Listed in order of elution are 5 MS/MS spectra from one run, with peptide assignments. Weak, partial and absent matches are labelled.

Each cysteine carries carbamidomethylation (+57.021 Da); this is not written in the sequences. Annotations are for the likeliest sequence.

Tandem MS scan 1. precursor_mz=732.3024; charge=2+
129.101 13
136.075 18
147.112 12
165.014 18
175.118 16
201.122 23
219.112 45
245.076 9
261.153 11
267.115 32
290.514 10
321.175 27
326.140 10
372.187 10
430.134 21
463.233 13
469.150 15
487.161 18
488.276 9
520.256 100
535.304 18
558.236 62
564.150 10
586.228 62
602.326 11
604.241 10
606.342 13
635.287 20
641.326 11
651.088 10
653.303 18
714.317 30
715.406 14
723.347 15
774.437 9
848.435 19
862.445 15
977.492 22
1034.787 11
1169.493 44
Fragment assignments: no assignments
Candidates, best first: none found

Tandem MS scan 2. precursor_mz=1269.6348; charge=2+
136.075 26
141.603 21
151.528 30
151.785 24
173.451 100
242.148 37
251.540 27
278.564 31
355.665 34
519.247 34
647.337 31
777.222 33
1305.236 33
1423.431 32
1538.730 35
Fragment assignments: y4 519.247 | y5 647.337 | b2 242.148 | imm Y 136.075
Candidates, best first: {"LQQELEFLEVQEEYIKDEQK": 0.60, "other": 0.40}

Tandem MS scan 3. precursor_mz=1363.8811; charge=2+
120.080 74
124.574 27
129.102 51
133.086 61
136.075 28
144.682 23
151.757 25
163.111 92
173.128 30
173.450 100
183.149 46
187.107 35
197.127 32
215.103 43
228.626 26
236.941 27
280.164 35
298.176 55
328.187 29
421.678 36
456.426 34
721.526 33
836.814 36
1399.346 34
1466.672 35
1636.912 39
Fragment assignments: no assignments
Candidates, best first: unassigned

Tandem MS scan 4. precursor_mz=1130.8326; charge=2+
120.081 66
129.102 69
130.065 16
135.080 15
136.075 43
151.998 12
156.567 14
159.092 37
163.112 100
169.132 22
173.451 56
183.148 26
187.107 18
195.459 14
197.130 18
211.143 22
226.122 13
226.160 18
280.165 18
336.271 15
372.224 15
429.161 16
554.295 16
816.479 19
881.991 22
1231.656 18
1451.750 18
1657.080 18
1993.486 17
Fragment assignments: no assignments
Candidates, best first: unknown

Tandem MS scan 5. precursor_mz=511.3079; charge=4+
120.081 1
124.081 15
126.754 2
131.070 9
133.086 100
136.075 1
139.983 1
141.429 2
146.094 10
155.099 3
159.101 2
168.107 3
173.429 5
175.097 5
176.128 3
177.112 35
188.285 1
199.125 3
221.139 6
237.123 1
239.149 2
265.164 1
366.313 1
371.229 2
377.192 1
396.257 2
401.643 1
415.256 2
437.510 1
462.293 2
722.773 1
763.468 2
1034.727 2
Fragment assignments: no assignments
Candidates, best first: not identified

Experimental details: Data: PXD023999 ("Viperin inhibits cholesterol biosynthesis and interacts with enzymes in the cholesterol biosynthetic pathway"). Sample: Homo sapiens. Proteins were cut into peptides with trypsin. Fragmentation: HCD; instrument: Orbitrap Fusion.